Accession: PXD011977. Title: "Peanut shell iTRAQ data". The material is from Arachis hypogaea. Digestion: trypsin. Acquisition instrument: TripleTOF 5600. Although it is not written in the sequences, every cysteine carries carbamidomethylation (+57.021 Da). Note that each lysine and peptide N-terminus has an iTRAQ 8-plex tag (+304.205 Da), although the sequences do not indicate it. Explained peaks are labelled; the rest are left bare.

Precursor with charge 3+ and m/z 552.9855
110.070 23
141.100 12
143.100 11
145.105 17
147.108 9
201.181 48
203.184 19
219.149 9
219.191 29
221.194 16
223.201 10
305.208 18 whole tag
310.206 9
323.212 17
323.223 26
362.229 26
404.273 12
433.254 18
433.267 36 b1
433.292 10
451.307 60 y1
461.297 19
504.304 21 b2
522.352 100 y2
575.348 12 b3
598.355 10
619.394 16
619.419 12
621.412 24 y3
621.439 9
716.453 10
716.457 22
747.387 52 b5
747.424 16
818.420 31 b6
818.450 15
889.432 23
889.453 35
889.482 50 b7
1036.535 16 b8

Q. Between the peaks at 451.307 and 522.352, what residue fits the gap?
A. Gap of 71.045 observed, consistent with residue mass 71.037 for alanine (A).

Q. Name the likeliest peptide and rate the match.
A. QAAGDAAFVAK - 99%

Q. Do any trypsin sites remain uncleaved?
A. No.

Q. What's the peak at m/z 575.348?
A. The ion b3 gives the peak at m/z 575.348; it corresponds to the first 3 residues (QAA), charge 1+.

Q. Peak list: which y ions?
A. y1, y2 and y3.